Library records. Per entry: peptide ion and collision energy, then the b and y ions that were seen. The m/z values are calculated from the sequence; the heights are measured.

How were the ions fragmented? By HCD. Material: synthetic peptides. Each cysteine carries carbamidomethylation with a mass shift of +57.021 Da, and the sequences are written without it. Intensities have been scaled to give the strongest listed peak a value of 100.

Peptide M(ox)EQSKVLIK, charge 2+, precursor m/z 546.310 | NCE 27
147.113 ... 100 y1,
260.197 ... 71 y2,
277.085 ... 29 b2,
360.173 ... 4 b6^2,
373.281 ... 30 y3,
405.144 ... 24 b3,
408.271 ... 8 y7^2,
416.715 ... 17 b7^2,
472.349 ... 15 y4,
472.792 ... 4 y8^2,
492.176 ... 9 b4,
600.444 ... 8 y5,
620.271 ... 6 b5,
687.476 ... 35 y6,
719.339 ... 30 b6,
815.535 ... 33 y7,
832.423 ... 80 b7,
944.578 ... 8 y8,
945.507 ... 62 b8

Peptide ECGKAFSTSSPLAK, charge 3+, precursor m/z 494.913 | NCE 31
147.113 ... 17 y1,
214.647 ... 15 y4^2,
218.150 ... 32 y2,
258.163 ... 5 y5^2,
290.081 ... 7 b2,
301.679 ... 1 y6^2,
331.234 ... 7 y3,
352.203 ... 5 y7^2,
428.287 ... 83 y4,
515.319 ... 50 y5,
528.227 ... 63 b10^2,
597.330 ... 20 y12^2,
602.351 ... 100 y6,
677.345 ... 12 y13^2,
693.302 ... 3 b6,
703.398 ... 45 y7,
780.334 ... 2 b7,
790.430 ... 34 y8,
937.499 ... 8 y9,
1008.536 ... 9 y10

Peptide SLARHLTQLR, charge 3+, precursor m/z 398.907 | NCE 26
175.119 ... 4 y1,
201.123 ... 6 b2,
283.164 ... 8 b5^2,
288.203 ... 4 y2,
315.700 ... 2 y5^2,
339.706 ... 4 b6^2,
384.230 ... 3 y6^2,
390.230 ... 4 b7^2,
416.262 ... 12 y3,
428.262 ... 5 b4,
454.259 ... 1 b8^2,
462.280 ... 4 y7^2,
497.799 ... 100 y8^2,
517.309 ... 32 y4,
554.341 ... 13 y9^2,
565.320 ... 23 b5,
630.393 ... 9 y5,
678.405 ... 2 b6,
767.452 ... 3 y6

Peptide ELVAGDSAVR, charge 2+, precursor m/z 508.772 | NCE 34
175.119 ... 11 y1,
243.134 ... 38 b2,
274.187 ... 1 y2,
342.202 ... 4 b3,
345.224 ... 3 y3,
432.257 ... 36 y4,
547.283 ... 9 y5,
604.305 ... 61 y6,
675.342 ... 100 y7,
774.410 ... 49 y8